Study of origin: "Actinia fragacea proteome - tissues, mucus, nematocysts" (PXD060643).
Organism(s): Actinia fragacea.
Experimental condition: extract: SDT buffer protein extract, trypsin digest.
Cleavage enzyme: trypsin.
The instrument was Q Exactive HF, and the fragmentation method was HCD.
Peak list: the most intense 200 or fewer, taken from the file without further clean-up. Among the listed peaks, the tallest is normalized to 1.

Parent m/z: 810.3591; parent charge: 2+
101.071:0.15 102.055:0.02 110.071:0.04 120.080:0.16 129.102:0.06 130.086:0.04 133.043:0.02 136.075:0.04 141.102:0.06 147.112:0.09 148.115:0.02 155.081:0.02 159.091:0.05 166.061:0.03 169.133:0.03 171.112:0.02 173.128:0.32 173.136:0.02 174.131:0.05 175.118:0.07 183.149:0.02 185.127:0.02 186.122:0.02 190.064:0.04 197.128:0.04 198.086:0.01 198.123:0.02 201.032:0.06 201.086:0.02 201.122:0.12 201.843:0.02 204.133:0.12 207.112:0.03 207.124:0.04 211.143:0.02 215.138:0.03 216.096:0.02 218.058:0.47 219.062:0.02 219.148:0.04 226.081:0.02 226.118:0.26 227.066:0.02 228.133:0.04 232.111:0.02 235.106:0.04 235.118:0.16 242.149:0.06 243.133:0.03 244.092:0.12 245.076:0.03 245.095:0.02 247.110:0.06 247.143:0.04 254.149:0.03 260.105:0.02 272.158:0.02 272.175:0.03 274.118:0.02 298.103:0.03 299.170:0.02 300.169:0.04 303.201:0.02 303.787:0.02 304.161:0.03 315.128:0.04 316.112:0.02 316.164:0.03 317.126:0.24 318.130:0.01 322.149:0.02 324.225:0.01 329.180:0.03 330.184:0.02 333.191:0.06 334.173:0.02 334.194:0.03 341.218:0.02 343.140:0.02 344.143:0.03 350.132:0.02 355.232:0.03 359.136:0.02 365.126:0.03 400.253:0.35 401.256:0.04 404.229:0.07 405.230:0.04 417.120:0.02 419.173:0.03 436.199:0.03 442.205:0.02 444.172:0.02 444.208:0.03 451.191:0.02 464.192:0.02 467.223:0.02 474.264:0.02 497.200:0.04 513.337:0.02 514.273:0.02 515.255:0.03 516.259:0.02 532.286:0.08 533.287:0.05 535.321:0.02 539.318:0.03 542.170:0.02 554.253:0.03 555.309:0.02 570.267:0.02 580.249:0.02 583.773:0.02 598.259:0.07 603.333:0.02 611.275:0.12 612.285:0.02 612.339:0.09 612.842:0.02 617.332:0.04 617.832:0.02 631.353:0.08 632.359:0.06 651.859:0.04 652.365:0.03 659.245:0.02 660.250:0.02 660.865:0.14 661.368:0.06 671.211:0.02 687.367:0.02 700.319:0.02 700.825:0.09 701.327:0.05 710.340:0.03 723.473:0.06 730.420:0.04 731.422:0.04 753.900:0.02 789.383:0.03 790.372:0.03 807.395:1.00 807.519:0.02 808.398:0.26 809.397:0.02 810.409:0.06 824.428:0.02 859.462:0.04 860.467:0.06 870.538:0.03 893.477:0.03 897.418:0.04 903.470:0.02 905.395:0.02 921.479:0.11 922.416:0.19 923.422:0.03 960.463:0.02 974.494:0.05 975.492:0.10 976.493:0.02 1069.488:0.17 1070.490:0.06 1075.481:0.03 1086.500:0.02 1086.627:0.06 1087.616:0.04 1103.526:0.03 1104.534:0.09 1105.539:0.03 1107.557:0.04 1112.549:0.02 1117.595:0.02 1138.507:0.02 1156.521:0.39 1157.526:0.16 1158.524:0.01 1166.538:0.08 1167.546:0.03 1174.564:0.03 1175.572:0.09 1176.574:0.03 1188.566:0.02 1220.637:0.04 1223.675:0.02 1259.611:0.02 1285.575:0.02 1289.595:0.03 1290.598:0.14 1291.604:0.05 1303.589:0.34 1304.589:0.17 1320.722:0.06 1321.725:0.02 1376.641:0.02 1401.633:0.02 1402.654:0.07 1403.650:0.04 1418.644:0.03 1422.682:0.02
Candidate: GC(cam)VFSFDPVGSYER (confident, 99%)
Modifications: carbamidomethylation on C2
Chemical formula: C72H102N18O23S
Precursor mass error: -3.1 ppm
Matched intensity: 39%
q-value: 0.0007
Ion assignments: 102.055 = Imm-E, 120.080 = Imm-F, 133.043 = Imm-C(cam), 136.075 = Imm-Y, 175.118 = y1, 190.064 = a2, 218.058 = b2, 219.062 = b2 M+1, 254.149 = internal-PVG, 304.161 = y2, 316.164 = internal-VFS-H2O, 317.126 = b3, 318.130 = b3 M+1, 334.173 = internal-VFS, 350.132 = internal-SFD, 436.199 = a4, 464.192 = b4, 467.223 = y3, 497.200 = internal-FSFD, 554.253 = y4, 611.275 = y5, 710.340 = y6, 789.383 = y7-H2O, 790.372 = y7-NH3, 807.395 = y7, 808.398 = y7 M+1, 809.397 = y7 M+2, 905.395 = y8-NH3, 922.416 = y8, 923.422 = y8 M+1, 1069.488 = y9, 1070.490 = y9 M+1, 1138.507 = y10-H2O, 1156.521 = y10, 1157.526 = y10 M+1, 1158.524 = y10 M+2, 1285.575 = y11-H2O, 1303.589 = y11, 1304.589 = y11 M+1, 1402.654 = y12, 1403.650 = y12 M+1
Probably mixed in: SIQDAEDEVVQAWK, charge 2, m/z 809.39; its peaks: 147.112 = y1, 201.122 = b2, 329.180 = b3, 333.191 = y2, 404.229 = y3, 444.208 = b4, 532.286 = y4, 631.353 = y5, 730.420 = y6, 859.462 = y7, 974.494 = y8, 1103.526 = y9, 1174.564 = y10, 1289.595 = y11